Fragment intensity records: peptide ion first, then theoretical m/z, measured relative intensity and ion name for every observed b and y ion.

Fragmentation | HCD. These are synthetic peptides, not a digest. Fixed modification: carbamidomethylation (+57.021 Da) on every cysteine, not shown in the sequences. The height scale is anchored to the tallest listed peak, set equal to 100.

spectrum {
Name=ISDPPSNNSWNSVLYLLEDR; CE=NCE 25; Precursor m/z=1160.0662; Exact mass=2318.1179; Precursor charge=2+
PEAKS
175.119 | 2 = y1
316.150 | 1 = b3
413.203 | 2 = b4
419.188 | 6 = y3
510.256 | 1 = b5
532.273 | 8 = y4
597.288 | 1 = b6
645.357 | 8 = y5
711.331 | 2 = b7
808.420 | 8 = y6
825.374 | 3 = b8
912.406 | 2 = b9
921.504 | 9 = y7
953.968 | 3 = y16^2+
1002.495 | 100 = y17^2+
1020.572 | 3 = y8
1060.008 | 13 = y18^2+
1098.485 | 2 = b10
1103.524 | 2 = y19^2+
1107.604 | 4 = y9
1212.528 | 1 = b11
1221.647 | 4 = y10
1299.560 | 1 = b12
1398.628 | 3 = b13
1407.727 | 3 = y11
1494.759 | 4 = y12
1511.713 | 2 = b14
1608.802 | 3 = y13
1674.776 | 2 = b15
1722.845 | 1 = y14
1787.860 | 2 = b16
1809.877 | 1 = y15
1900.944 | 1 = b17
1906.929 | 2 = y16
}

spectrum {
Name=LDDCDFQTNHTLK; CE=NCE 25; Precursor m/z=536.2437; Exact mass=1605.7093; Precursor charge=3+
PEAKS
147.113 | 6 = y1
229.118 | 21 = b2
260.197 | 3 = y2
344.145 | 3 = b3
357.201 | 1 = y6^2+
361.245 | 4 = y3
421.230 | 2 = y7^2+
494.764 | 8 = y8^2+
498.303 | 3 = y4
552.278 | 7 = y9^2+
612.346 | 4 = y5
619.203 | 4 = b5
632.293 | 20 = y10^2+
689.806 | 75 = y11^2+
713.394 | 12 = y6
730.809 | 2 = b12^2+
747.320 | 100 = y12^2+
766.271 | 2 = b6
841.453 | 6 = y7
988.521 | 4 = y8
1103.548 | 4 = y9
1263.579 | 1 = y10
}

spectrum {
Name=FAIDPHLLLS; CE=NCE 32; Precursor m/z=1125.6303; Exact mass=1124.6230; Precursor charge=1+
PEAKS
219.113 | 6 = b2
445.302 | 3 = y4
447.224 | 12 = b4
544.277 | 7 = b5
582.361 | 18 = y5
679.414 | 100 = y6
681.336 | 70 = b6
794.420 | 88 = b7
907.504 | 80 = b8
1020.588 | 32 = b9
}

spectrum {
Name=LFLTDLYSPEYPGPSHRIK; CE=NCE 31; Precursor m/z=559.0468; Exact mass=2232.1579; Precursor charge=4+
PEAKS
147.113 | 40 = y1
185.124 | 16 = y4^3+
260.197 | 10 = y2
261.160 | 55 = b2
369.224 | 7 = y6^2+
374.244 | 7 = b3
397.735 | 9 = y7^2+
416.298 | 7 = y3
427.563 | 68 = y11^3+
446.262 | 79 = y8^2+
527.793 | 74 = y9^2+
553.357 | 5 = y4
590.318 | 28 = b5
592.315 | 24 = y10^2+
640.841 | 100 = y11^2+
684.357 | 55 = y12^2+
703.403 | 20 = b6
737.442 | 14 = y6
794.463 | 24 = y7
891.516 | 88 = y8
1054.579 | 9 = y9
}

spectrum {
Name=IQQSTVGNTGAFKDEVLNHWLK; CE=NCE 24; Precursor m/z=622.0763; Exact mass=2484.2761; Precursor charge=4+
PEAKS
147.113 | 7 = y1
242.150 | 86 = b2
260.197 | 3 = y2
349.193 | 2 = y5^2+
370.208 | 17 = b3
385.205 | 1 = y9^3+
405.735 | 3 = y6^2+
446.276 | 3 = y3
455.269 | 2 = y7^2+
457.241 | 3 = b4
500.605 | 2 = y12^3+
519.612 | 5 = y13^3+
519.790 | 4 = y8^2+
553.295 | 6 = y14^3+
558.288 | 4 = b5
577.304 | 2 = y9^2+
583.335 | 3 = y4
591.309 | 7 = y15^3+
610.316 | 35 = y16^3+
641.351 | 3 = y10^2+
643.339 | 17 = y17^3+
657.357 | 5 = b6
677.022 | 14 = y18^3+
697.378 | 8 = y5
706.032 | 36 = y19^3+
714.378 | 4 = b7
714.885 | 7 = y11^2+
742.703 | 100 = b20^3+
748.718 | 65 = y20^3+
750.404 | 7 = y12^2+
778.915 | 35 = y13^2+
780.397 | 7 = b21^3+
788.884 | 3 = b15^2+
791.405 | 5 = y21^3+
829.438 | 18 = y14^2+
838.418 | 2 = b16^2+
886.460 | 11 = y15^2+
909.531 | 3 = y7
914.971 | 59 = y16^2+
964.505 | 16 = y17^2+
1015.029 | 11 = y18^2+
1038.573 | 2 = y8
1058.545 | 6 = y19^2+
1153.600 | 1 = y9
}

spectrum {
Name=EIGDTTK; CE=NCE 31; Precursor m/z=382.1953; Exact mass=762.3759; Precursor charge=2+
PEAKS
147.113 | 33 = y1
248.160 | 15 = y2
349.208 | 27 = y3
464.235 | 4 = y4
521.257 | 100 = y5
}

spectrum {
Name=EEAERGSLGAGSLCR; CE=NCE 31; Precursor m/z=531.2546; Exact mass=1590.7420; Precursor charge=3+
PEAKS
175.119 | 10 = y1
224.620 | 4 = y3^2+
259.092 | 6 = b2
268.136 | 6 = y4^2+
296.647 | 4 = y5^2+
332.166 | 1 = y6^2+
335.150 | 20 = y2
360.677 | 1 = y7^2+
417.219 | 1 = y8^2+
448.234 | 25 = y3
465.220 | 1 = b9^2+
500.738 | 1 = b10^2+
535.266 | 25 = y4
567.296 | 8 = y11^2+
592.287 | 100 = y5
631.817 | 8 = y12^2+
663.324 | 28 = y6
667.336 | 63 = y13^2+
720.346 | 58 = y7
731.857 | 14 = y14^2+
759.327 | 7 = b7
833.430 | 2 = y8
872.411 | 5 = b8
929.432 | 8 = b9
1000.469 | 1 = b10
1057.491 | 2 = b11
}

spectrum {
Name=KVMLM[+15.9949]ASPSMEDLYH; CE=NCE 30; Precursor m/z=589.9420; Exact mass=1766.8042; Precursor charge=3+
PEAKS
156.077 | 100 = y1
228.171 | 7 = b2
310.169 | 52 = b5^2+
319.140 | 27 = y2
345.688 | 7 = b6^2+
359.211 | 5 = b3
389.204 | 20 = b7^2+
432.224 | 10 = y3
472.295 | 36 = b4
496.213 | 60 = y8^2+
539.729 | 5 = y9^2+
547.251 | 21 = y4
619.331 | 28 = b5
676.294 | 26 = y5
690.368 | 32 = b6
777.400 | 39 = b7
807.334 | 16 = y6
894.366 | 26 = y7
961.485 | 13 = b9
991.419 | 66 = y8
}

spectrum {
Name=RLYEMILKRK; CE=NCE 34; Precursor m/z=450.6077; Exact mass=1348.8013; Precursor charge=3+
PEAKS
147.113 | 19 = y1
270.192 | 12 = b2
272.700 | 8 = y4^2+
303.214 | 22 = y2
329.242 | 4 = y5^2+
394.762 | 5 = y6^2+
431.309 | 41 = y3
433.256 | 35 = b3
544.393 | 86 = y4
562.298 | 100 = b4
602.355 | 16 = b9^2+
657.477 | 34 = y5
693.339 | 69 = b5
806.423 | 13 = b6
1080.623 | 3 = y8
}

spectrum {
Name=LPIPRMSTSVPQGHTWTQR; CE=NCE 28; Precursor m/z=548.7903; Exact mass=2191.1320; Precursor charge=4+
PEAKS
175.119 | 5 = y1
211.144 | 19 = b2
370.853 | 2 = y9^3+
404.225 | 1 = y3
414.709 | 2 = y6^2+
443.220 | 2 = y7^2+
492.271 | 4 = b9^2+
555.776 | 45 = y9^2+
590.305 | 6 = y4
623.644 | 100 = y16^3+
648.826 | 2 = y11^2+
661.339 | 32 = y17^3+
691.352 | 12 = y5
693.690 | 83 = y18^3+
699.350 | 1 = y12^2+
828.411 | 2 = y6
885.433 | 8 = y7
886.436 | 4 = y15^2+
934.963 | 4 = y16^2+
1110.544 | 7 = y9
}

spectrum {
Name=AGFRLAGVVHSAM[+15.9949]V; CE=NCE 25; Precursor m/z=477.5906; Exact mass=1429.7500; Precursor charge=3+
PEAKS
118.086 | 16 = y1
129.066 | 3 = b2
265.122 | 3 = y2
273.163 | 1 = b5^2+
308.682 | 4 = b6^2+
337.193 | 1 = b7^2+
386.727 | 2 = b8^2+
423.191 | 1 = y4
432.235 | 2 = b4
504.791 | 7 = b10^2+
545.319 | 2 = b5
548.307 | 11 = b11^2+
560.250 | 2 = y5
578.319 | 1 = y11^2+
583.825 | 63 = b12^2+
616.357 | 3 = b6
651.853 | 4 = y12^2+
657.343 | 100 = b13^2+
659.318 | 4 = y6
673.378 | 8 = b7
680.364 | 7 = y13^2+
758.387 | 1 = y7
772.446 | 7 = b8
815.408 | 2 = y8
871.515 | 5 = b9
1008.574 | 1 = b10
}

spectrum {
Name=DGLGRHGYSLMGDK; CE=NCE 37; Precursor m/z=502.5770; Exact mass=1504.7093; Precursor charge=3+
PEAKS
147.113 | 100 = y1
173.056 | 13 = b2
262.140 | 27 = y2
286.140 | 5 = b3
318.664 | 9 = b6^2+
319.161 | 77 = y3
343.161 | 12 = b4
347.175 | 34 = b7^2+
428.707 | 13 = b8^2+
450.202 | 68 = y4
472.223 | 35 = b9^2+
499.262 | 25 = b5
504.234 | 7 = y9^2+
528.765 | 6 = b10^2+
563.286 | 18 = y5
610.796 | 59 = y11^2+
622.796 | 7 = b12^2+
650.318 | 45 = y6
667.338 | 12 = y12^2+
693.343 | 13 = b7
813.381 | 7 = y7
870.403 | 11 = y8
}

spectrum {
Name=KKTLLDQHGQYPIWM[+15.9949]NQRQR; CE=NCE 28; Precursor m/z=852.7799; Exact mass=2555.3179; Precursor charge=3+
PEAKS
129.102 | 73 = b2^2+
175.119 | 30 = y1
257.197 | 43 = b2
584.413 | 22 = b5
656.854 | 17 = b11^2+
699.440 | 30 = b6
796.891 | 50 = y12^2+
827.499 | 22 = b7
865.421 | 63 = y13^2+
929.450 | 83 = y14^2+
964.557 | 20 = b8
986.963 | 78 = y15^2+
1043.505 | 60 = y16^2+
1100.047 | 32 = y17^2+
1150.571 | 100 = y18^2+
}